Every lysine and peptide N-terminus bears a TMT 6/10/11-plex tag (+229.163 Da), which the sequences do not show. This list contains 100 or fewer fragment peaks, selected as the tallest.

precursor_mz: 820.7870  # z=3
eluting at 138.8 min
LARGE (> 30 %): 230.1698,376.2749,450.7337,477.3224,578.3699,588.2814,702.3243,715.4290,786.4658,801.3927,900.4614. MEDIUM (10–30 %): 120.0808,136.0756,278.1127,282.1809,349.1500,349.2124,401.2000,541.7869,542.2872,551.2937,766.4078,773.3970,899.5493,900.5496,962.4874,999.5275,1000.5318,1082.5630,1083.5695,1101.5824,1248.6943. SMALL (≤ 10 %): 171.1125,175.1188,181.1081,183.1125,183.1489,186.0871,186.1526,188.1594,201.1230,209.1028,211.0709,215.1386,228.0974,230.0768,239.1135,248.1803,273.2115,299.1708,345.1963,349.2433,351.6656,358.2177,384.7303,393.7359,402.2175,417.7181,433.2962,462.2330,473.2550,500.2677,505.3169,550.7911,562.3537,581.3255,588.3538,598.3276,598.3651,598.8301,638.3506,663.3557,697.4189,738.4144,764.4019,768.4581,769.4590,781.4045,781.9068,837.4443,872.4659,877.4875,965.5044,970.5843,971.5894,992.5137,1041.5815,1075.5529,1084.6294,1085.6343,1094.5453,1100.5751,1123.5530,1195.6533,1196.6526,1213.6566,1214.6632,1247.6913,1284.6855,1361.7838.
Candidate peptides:
1) DGADNVVVTLYNALAHTTK, 99%
Modified residues: only the fixed ones; Formula: C103[13C]8H180N26[15N]2O34; Calculated monoisotopic mass: 2459.3426 Da; Precursor mass error: -1.4 ppm; Bond coverage: 18 of 18; From protein: Alpha-mannosidase (LManV, Q9VLI0); Organism: Drosophila melanogaster; Observed mass: 2459.339 Da; Order taken from the database: none
Peaks accounted for: 136.08 (immonium Y), 181.11 (int(AH-CO)), 183.11 (int(VT-H2O)), 186.09 (int(NA)), 201.12 (int(VT)), 209.10 (int(AH)), 215.14 (int(TL)), 230.08 (int(DN)), 230.17 (cleaved tag), 239.11 (int(HT)), 278.11 (int(YN)), 299.17 (int(NAL)), 345.20 (b1), 349.15 (int(YNA)), 349.21 (y4-H2O++), 358.22 (y4++), 376.27 (y1), 384.73 (y5-H2O++), 393.74 (y5++), 402.22 (b2), 462.23 (int(LYNA)), 473.26 (b3), 477.32 (y2), 578.37 (y3), 588.28 (b4), 697.42 (y4-H2O), 702.32 (b5), 715.43 (y4), 768.46 (y5-H2O), 773.40 (a6), 786.47 (y5), 801.39 (b6), 872.47 (a7), 899.55 (y6), 900.46 (b7), 970.58 (y7), 992.51 (b17++), 999.53 (b8), 1000.53 (b8 M+1), 1082.56 (b9-H2O), 1083.57 (b9-H2O M+1), 1084.63 (y8), 1085.63 (y8 M+1), 1100.58 (b9), 1195.65 (b10-H2O), 1213.66 (b10), 1247.69 (y9)

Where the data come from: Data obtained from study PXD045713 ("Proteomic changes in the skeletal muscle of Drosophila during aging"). Species of origin: Drosophila melanogaster. Conditions of this sample: run type: fraction series; strain: w1118; material: thorax (skeletal muscle), male; mixed conditions: age 1 week and 8 weeks; fraction: 8. Cleaved with trypsin. The peptide ions were fragmented by HCD; the mass spectrometer was Orbitrap Fusion.